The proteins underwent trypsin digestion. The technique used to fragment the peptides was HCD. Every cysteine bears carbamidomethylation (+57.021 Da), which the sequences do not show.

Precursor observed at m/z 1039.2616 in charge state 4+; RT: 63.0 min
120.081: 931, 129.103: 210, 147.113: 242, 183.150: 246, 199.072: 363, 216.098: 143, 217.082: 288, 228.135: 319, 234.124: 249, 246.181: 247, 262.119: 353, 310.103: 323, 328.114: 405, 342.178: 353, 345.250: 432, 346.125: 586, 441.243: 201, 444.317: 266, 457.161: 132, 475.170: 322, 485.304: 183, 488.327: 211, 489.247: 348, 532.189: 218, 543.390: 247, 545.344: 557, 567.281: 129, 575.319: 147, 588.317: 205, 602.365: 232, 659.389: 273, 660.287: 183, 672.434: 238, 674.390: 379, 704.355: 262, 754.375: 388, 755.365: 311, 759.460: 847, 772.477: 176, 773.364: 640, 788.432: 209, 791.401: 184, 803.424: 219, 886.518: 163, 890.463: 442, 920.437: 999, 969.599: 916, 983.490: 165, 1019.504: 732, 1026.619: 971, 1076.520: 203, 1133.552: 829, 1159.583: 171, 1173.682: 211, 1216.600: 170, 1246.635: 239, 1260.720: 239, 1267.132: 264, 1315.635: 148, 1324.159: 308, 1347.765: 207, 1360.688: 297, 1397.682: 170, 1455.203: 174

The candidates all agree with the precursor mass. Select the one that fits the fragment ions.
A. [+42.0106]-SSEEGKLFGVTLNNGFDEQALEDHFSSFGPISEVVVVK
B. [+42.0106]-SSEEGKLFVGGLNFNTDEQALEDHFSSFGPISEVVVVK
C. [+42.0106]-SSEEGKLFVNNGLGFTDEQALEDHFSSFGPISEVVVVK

It's B: [+42.0106]-SSEEGKLFVGGLNFNTDEQALEDHFSSFGPISEVVVVK. b and y ions with a match: 23 for A, 32 for B and 26 for C.

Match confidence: firm
Ion assignments: imm(F) = 120.081; y1-H2O = 129.103; y1 = 147.113; b2-H2O = 199.072; int NT = 216.098; b2 = 217.082; int LN = 228.135; int NF-CO = 234.124; y2 = 246.181; int NF = 262.119; b3-H2O = 328.114; int GGLN = 342.178; y3 = 345.250; b3 = 346.125; y4 = 444.317; b4-H2O = 457.161; b4 = 475.170; y9++ = 485.304; int KLFV = 488.327; int LNFN = 489.247; b5 = 532.189; y5 = 543.390; b11++ = 567.281; b6 = 660.287; y6 = 672.434; y13++ = 674.390; b14++ = 754.375; b7-H2O = 755.365; y7 = 759.460; b7 = 773.364; b8 = 920.437; y9 = 969.599; b9 = 1019.504; y10 = 1026.619; b10 = 1076.520; b11 = 1133.552; y11 = 1173.682; y22++ = 1216.600; b12 = 1246.635; y12 = 1260.720; y23++ = 1267.132; y24-NH3++ = 1315.635; y24++ = 1324.159; y13 = 1347.765; b13 = 1360.688; y25++ = 1397.682